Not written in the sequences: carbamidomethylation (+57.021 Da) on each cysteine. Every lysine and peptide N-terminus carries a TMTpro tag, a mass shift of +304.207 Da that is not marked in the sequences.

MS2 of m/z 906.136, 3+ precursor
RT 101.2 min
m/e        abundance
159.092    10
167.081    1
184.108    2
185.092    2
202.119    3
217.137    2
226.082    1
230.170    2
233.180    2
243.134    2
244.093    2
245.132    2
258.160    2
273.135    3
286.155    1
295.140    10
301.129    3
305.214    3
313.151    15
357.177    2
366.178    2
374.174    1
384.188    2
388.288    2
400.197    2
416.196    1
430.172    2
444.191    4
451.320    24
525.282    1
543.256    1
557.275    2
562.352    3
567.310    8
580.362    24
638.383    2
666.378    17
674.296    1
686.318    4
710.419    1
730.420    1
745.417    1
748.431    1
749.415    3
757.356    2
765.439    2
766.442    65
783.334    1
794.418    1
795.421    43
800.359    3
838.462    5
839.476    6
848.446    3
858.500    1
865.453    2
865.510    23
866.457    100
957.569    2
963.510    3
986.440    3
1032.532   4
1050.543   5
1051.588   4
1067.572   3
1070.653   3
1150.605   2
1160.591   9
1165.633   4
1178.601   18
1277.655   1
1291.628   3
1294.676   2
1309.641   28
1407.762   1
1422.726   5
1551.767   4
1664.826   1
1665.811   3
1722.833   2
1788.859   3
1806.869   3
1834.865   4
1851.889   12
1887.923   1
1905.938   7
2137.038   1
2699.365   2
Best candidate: DFVEAPSQMLENWVWEK - almost certain
Modifications: only the fixed ones; Chemical formula: C113[13C]14H188N24[15N]4O35S; Monoisotopic mass: 2715.3864 Da; Matched intensity: 88%; Protein: Thimet oligopeptidase (Thop1, P24155); Residues: 499-515; Observed mass: 2715.386 Da
Peak assignments: 159.092 W immonium, 167.081 int PS-H2O, 185.092 int PS, 217.137 int ML-CO, 226.082 int EN-H2O, 243.134 int LE, 244.093 int EN, 245.132 int ML, 258.160 int WV-CO, 273.135 int NW-CO, 286.155 int WV, 295.140 int PSQ-H2O, 301.129 int NW, 305.214 whole tag, 313.151 int PSQ, 357.177 int LEN, 374.174 int MLE, 384.188 int APSQ, 400.197 int NWV, 430.172 int ENW, 444.191 int PSQM, 451.320 y(1), 543.256 int LENW, 557.275 int PSQML, 562.352 y(2)-H2O, 567.310 b(2), 580.362 y(2), 638.383 a(3), 666.378 b(3), 686.318 int PSQMLE, 748.431 y(3)-H2O, 749.415 y(3)-NH3, 766.442 y(3), 795.421 b(4), 838.462 a(5), 848.446 b(5)-H2O, 865.510 y(4), 866.457 b(5), 963.510 b(6), 1032.532 b(7)-H2O, 1050.543 b(7), 1051.588 y(5), 1150.605 a(8), 1160.591 b(8)-H2O, 1165.633 y(6), 1178.601 b(8), 1277.655 y(7)-NH3, 1291.628 b(9)-H2O, 1294.676 y(7), 1309.641 b(9), 1407.762 y(8), 1422.726 b(10), 1551.767 b(11), 1665.811 b(12), 1834.865 b(13)-NH3, 1851.889 b(13), 2137.038 b(15)

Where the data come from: The sample originates from Rattus norvegicus. Recorded for this sample: material: hippocampus; time: aged (70 weeks old at start); tmt mix: ethanol gavage and water gavage rats; fraction: 3. The sample was digested using trypsin. Instrument of acquisition: Q Exactive HF.